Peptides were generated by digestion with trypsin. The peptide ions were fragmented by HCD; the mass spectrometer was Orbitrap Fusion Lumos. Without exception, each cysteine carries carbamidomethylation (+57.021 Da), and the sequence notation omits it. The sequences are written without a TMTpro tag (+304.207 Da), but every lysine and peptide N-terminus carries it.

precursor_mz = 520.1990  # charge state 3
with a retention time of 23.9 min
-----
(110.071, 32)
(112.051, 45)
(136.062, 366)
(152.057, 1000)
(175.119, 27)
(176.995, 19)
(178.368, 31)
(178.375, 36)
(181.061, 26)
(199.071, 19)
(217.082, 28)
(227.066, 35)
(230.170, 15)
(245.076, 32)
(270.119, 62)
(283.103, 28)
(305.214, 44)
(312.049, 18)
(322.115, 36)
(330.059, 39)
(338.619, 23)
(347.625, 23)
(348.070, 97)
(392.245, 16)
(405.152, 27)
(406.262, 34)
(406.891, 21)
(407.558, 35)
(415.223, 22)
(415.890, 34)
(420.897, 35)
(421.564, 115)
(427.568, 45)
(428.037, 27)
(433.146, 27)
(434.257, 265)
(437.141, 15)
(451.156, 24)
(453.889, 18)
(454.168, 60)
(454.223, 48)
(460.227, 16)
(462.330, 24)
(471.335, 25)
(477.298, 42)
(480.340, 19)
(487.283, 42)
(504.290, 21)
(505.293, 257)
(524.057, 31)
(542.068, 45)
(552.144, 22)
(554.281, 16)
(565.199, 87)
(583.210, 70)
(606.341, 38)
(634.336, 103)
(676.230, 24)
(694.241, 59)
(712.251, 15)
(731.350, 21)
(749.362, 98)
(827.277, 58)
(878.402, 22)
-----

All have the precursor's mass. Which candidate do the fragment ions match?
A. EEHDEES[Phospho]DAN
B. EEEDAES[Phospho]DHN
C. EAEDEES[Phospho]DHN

It is C, EAEDEES[Phospho]DHN.

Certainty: almost certain, 99%
Labelled peaks: y_2 = 270.119, y_4 = 552.144, b_1 = 434.257, b_2 = 505.293, b_3 = 634.336, b_4 = 749.362, b_5 = 878.402, y_4-H3PO4 = 454.168, y_5-H3PO4 = 583.210, y_6-H3PO4 = 712.251, y_7-H3PO4 = 827.277, b_2-H2O = 487.283, b_4-H2O = 731.350, a_1 = 406.262, a_2 = 477.298, a_3 = 606.341, H immonium = 110.071, whole tag = 305.214